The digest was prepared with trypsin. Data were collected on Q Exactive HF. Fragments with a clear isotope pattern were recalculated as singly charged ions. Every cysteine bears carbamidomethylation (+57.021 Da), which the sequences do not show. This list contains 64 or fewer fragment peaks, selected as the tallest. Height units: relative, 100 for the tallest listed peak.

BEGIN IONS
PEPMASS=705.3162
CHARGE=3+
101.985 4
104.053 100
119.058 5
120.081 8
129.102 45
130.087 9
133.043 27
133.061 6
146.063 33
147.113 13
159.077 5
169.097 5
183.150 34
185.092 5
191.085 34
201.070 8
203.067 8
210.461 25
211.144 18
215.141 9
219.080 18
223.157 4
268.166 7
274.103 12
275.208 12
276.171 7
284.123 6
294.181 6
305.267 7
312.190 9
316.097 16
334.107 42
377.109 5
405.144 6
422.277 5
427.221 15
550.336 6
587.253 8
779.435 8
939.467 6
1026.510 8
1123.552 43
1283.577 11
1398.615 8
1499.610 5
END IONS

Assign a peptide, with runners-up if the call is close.
MSDAPLTDCPSCGTAGAFKK
Confidence in the match: 0.99
Next best: none close

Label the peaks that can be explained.
ion	m/z
y1	147.113
y2	275.208
y3	422.277
y5	550.336
y8	779.435
y9	939.467
y10	1026.510
y11	1123.552
y12	1283.577
y13	1398.615
b2	219.080
b3	334.107
b4	405.144
y1-18	129.102
y1-17	130.087
b2-18	201.070
b3-18	316.097
a2	191.085
internal-GT	159.077
internal-AP	169.097
internal-PL-28	183.150
internal-PS	185.092
internal-SD	203.067
internal-PL	211.144
internal-LT	215.141
internal-SDA	274.103
internal-FK	276.171
internal-DAP	284.123
internal-PLT-18	294.181
internal-PLT	312.190
internal-PLTD	427.221
internal-PLTDC	587.253
immonium M	104.053
immonium F	120.081
immonium C(cam)	133.043